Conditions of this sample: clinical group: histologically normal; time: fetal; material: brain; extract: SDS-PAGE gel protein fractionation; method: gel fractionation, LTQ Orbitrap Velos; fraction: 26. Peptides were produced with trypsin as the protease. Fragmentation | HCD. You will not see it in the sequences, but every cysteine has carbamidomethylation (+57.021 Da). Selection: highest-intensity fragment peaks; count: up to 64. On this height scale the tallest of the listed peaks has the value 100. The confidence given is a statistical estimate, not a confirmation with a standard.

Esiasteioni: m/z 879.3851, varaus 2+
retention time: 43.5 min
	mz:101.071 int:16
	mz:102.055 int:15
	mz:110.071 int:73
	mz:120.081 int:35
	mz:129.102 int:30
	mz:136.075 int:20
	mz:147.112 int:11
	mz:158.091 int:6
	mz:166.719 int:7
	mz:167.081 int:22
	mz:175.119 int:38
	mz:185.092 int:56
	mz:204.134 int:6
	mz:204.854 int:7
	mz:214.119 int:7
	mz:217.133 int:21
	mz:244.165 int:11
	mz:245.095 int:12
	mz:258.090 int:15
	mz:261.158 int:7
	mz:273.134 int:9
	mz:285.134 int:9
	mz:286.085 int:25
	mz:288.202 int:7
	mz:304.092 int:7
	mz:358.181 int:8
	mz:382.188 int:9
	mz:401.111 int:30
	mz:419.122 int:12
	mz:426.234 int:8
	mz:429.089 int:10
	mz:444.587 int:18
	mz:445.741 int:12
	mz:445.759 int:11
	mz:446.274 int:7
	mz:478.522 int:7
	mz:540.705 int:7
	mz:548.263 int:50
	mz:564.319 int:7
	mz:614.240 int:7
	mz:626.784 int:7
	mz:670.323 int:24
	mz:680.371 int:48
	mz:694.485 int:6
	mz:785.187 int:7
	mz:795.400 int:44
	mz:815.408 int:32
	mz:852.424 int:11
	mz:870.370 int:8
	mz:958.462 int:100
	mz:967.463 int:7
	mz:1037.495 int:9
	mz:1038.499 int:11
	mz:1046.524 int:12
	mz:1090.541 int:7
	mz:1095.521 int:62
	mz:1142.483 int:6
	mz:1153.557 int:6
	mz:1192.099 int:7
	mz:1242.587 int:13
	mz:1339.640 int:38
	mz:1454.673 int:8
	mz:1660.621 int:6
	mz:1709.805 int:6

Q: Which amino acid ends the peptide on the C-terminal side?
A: Arginine [R].

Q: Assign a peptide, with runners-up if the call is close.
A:
1) (+43.01)-EMDPFHYDYQTLR	0.99

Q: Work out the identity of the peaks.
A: 958.462 = y7 | 110.071 = imm. H | 1095.521 = y8 | 548.263 = y8^2+ | 680.371 = y5 | 795.400 = y6 | 1339.640 = y10 | 175.119 = y1 | 120.081 = imm. F | 401.111 = b3-H2O | 286.085 = b2-H2O | 670.323 = y10^2+ | 136.075 = imm. Y | 101.071 = imm. Q | 102.055 = imm. E | 1242.587 = y9 | 419.122 = b3 | 382.188 = int(PFH) | 285.134 = int(FH) | 1454.673 = y11 | 870.370 = precursor-H2O^2+ | 304.092 = b2 | 288.202 = y2 | 158.091 = y1-NH3

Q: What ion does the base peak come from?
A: That peak, m/z 958.462, is y7: the last 7 residues (YDYQTLR), charge 1+.

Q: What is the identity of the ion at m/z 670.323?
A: The annotation at m/z 670.323 is y10^2+, which stands for the last 10 residues (PFHYDYQTLR), charge 2+.

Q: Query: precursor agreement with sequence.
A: +2.3 ppm, based on a calculated m/z of 879.3830.

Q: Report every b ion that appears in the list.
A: b2 and b3.